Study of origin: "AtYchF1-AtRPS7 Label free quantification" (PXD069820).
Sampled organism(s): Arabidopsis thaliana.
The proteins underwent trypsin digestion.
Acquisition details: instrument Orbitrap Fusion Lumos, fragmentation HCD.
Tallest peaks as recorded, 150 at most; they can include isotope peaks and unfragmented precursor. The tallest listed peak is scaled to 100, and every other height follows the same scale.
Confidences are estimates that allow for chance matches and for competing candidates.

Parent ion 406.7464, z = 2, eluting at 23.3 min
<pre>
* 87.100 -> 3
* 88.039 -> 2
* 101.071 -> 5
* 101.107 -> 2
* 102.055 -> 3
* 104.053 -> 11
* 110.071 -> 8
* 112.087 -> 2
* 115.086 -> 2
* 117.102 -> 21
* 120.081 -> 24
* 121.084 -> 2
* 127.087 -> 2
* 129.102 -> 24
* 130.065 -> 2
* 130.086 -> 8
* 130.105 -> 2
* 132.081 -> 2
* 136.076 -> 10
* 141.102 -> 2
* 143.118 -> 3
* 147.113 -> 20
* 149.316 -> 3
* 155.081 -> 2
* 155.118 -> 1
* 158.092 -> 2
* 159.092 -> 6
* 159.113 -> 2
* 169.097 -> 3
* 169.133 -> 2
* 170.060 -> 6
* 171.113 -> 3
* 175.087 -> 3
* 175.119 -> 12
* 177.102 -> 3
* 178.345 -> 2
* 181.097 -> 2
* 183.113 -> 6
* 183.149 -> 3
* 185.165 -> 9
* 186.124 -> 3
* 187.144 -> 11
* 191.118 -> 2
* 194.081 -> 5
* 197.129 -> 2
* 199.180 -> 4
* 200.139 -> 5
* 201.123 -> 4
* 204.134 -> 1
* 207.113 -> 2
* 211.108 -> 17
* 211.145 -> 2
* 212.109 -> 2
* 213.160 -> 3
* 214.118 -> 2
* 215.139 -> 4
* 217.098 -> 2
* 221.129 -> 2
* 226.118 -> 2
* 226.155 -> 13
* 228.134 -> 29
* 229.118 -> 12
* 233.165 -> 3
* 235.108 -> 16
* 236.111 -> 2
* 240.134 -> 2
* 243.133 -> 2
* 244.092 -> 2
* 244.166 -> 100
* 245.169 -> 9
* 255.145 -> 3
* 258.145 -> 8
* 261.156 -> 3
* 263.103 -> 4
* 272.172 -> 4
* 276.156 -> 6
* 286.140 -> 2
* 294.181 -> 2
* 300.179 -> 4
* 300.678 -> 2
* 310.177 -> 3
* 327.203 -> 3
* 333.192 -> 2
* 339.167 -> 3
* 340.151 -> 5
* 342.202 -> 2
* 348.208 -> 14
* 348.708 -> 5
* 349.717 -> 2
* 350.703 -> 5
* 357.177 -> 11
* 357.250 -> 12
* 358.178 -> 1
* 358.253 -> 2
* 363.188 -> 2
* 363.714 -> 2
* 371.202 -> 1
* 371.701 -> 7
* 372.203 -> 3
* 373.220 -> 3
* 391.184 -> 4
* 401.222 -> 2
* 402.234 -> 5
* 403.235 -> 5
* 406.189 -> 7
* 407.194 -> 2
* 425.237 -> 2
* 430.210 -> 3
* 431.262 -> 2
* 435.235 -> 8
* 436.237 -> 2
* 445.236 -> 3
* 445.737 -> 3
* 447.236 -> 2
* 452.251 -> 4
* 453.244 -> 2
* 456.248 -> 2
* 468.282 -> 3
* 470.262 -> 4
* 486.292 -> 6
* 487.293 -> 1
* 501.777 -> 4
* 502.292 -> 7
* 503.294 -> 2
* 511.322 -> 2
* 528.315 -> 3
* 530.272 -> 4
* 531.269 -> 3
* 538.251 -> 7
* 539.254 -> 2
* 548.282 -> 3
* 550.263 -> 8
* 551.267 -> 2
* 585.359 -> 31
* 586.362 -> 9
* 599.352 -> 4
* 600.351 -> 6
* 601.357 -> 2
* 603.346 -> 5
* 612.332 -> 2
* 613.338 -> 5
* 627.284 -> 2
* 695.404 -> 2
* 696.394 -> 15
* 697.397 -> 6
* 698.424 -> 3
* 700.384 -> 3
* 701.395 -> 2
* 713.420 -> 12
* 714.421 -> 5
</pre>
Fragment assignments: 101.071 = Imm-Q; 101.107 = Imm-K; 102.055 = Imm-E; 129.102 = y1-H2O; 130.086 = y1-NH3; 130.105 = y1-H2O isotope; 147.113 = y1; 200.139 = a2; 211.108 = b2-NH3; 212.109 = b2-NH3 isotope; 226.155 = y2-H2O; 228.134 = b2; 244.166 = y2; 245.169 = y2 isotope; 310.177 = b3-NH3; 327.203 = b3; 339.167 = int QVE-H2O; 342.202 = int VEI; 348.208 = y6-H2O++; 348.708 = y6-H2O++ isotope; 357.177 = int QVE; 357.250 = y3; 358.178 = int QVE isotope; 358.253 = y3 isotope; 456.248 = b4; 468.282 = y4-H2O; 470.262 = int QVEI; 486.292 = y4; 487.293 = y4 isotope; 585.359 = y5; 586.362 = y5 isotope; 695.404 = y6-H2O; 696.394 = y6-NH3; 697.397 = y6-NH3 isotope; 713.420 = y6; 714.421 = y6 isotope
Interpretation: VQVEIPK
Confidence: 99%
Next best: nothing close
Chemical formula: C37H65N9O11
Calculated monoisotopic mass: 811.4804 Da
Backbone bonds with an ion: 6 of 6
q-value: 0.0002
Order taken from the database: none